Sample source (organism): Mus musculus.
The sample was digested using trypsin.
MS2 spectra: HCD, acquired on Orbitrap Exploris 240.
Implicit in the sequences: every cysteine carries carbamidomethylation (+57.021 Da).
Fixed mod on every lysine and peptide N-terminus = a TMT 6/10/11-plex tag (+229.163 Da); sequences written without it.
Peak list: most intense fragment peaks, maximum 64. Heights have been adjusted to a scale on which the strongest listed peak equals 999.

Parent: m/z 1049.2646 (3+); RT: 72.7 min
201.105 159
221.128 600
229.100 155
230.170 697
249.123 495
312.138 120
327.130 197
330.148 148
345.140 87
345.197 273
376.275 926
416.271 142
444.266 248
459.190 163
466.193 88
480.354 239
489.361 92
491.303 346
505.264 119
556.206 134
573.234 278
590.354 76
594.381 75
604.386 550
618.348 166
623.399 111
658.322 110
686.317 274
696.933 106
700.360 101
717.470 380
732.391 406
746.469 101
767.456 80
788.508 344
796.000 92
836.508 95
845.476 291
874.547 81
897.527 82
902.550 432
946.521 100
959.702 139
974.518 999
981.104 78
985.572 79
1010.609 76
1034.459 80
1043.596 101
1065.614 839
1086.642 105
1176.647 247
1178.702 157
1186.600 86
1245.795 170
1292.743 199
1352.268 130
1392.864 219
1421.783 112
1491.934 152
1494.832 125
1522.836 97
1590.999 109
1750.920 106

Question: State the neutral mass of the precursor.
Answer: 3144.772 Da = 3 × (m/z − 1.00728).

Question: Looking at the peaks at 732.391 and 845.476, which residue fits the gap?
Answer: The match is leucine or isoleucine (L/I): gap 113.085, residue mass 113.084.

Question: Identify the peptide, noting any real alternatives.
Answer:
1) GMSLNLEPDNVGVVVFGNDKLIK (confidence 99%)

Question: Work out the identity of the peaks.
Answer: 376.275 y1, 489.361 y2, 959.702 y4, 480.354 y4(2+), 1245.795 y7, 623.399 y7(2+), 1392.864 y8, 696.933 y8(2+), 1491.934 y9, 746.469 y9(2+), 1590.999 y10, 796.000 y10(2+), 1086.642 y16(2+), 505.264 b3, 618.348 b4, 732.391 b5, 845.476 b6, 974.518 b7, 1186.600 b9, 1421.783 y22-NH3(2+), 590.354 a4, 946.521 a7, 1043.596 p-NH3(3+), 327.130 internal PDN, 230.170 whole tag

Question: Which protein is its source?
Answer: ATP synthase F(1) complex subunit alpha, mitochondrial (Atp5f1a, Q03265), residues 104 to 126.